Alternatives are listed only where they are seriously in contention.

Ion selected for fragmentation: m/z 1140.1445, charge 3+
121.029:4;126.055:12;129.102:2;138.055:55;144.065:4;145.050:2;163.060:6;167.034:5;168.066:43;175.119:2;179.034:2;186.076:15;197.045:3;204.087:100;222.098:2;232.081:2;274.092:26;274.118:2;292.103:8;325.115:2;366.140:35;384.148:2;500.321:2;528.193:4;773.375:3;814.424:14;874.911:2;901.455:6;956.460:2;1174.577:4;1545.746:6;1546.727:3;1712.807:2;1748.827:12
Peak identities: y1 +R = 175.119; y7 = 814.424; y8 +S = 901.455; y10 +C(cam)L = 1174.577; ox HexNAc fragment = 138.055; ox HexNAc fragment = 144.065; ox HexNAc-2H2O = 168.066; ox HexNAc-H2O = 186.076; ox HexNAc = 204.087; ox NeuAc-H2O = 274.092; ox NeuAc = 292.103; ox HexHexNAc = 366.140; ox Hex2HexNAc = 528.193; Y0^2 = 773.375; Y1^2 = 874.911; Y0 = 1545.746; Y1 = 1748.827
Top candidate: N(HexNAc3Hex6NeuAc1)GTVC(cam)LSPPC(cam)TLAR - probable, 90%
Modifications: an N-glycan of composition HexNAc3Hex6NeuAc1 on N1, carbamidomethylation on C5 and carbamidomethylation on C10
Formula: C134H224N24O74S2
Precursor mass error: +5.0 ppm
Protein match: CD48 antigen (CD48, P09326)
Protein positions: 206-219
Organism: Homo sapiens
Neutral mass: 3417.412 Da
Residues whose order the peaks leave open: N1-V4, C5-L6, P8-A13

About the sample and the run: The analysed material came from Homo sapiens. Recorded for this sample: health: multiple myeloma; strain: AMO-1; extract: phosphopeptide enrichment (Fe3+-IMAC). Proteins were digested with trypsin. The measurements used Q Exactive Plus as the mass spectrometer and HCD for fragmentation.